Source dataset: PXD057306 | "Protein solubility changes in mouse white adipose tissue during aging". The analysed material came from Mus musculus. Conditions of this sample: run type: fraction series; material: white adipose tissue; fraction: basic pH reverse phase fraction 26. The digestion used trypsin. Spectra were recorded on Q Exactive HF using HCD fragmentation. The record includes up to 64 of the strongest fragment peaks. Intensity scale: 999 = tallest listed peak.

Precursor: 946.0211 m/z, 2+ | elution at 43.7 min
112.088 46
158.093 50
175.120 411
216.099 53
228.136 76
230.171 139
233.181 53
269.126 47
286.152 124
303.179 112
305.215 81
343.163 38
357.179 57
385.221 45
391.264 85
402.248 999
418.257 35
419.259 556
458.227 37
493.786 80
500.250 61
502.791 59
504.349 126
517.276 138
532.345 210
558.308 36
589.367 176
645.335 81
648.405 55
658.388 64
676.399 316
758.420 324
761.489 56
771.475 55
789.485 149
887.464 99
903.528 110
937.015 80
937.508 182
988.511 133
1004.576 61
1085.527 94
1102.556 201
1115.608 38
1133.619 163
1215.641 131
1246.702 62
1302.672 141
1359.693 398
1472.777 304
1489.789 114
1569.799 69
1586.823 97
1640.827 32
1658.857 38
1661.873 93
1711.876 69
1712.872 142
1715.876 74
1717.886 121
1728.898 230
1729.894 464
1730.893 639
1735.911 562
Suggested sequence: [TMTpro]-NLGSINTELQDVQR (confidence 99%)
Modified residues: a TMTpro tag on the N-terminus
Chemical formula: C73[13C]7H136N22[15N]2O28
Theoretical neutral mass: 1890.0131 Da
Error: +7.7 ppm
Share of listed intensity explained: 69%
Cleavages seen: 13 of 13
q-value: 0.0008
Organism: Mus musculus
Measured neutral mass: 1890.028 Da
Peak annotations: 112.088 is imm(R-NH3), 158.093 is y1-NH3, 175.120 is y1, 216.099 is int NT, 228.136 is int IN, 286.152 is y2-NH3, 303.179 is y2, 305.215 is tag ion, 343.163 is int QDV, 357.179 is int LQD, 385.221 is y3-NH3, 391.264 is a1, 402.248 is y3, 419.259 is b1, 458.227 is int INTE, 500.250 is y4-NH3, 504.349 is a2, 517.276 is y4, 532.345 is b2, 589.367 is b3, 645.335 is y5, 648.405 is a4, 658.388 is b4-H2O, 676.399 is b4, 758.420 is y6, 761.489 is a5, 771.475 is b5-H2O, 789.485 is b5, 887.464 is y7, 903.528 is b6, 937.015 is prec-H2O++, 937.508 is prec-NH3++, 988.511 is y8, 1004.576 is b7, 1085.527 is y9-NH3, 1102.556 is y9, 1115.608 is b8-H2O, 1133.619 is b8, 1215.641 is y10, 1246.702 is b9, 1302.672 is y11, 1359.693 is y12, 1472.777 is y13, 1489.789 is b11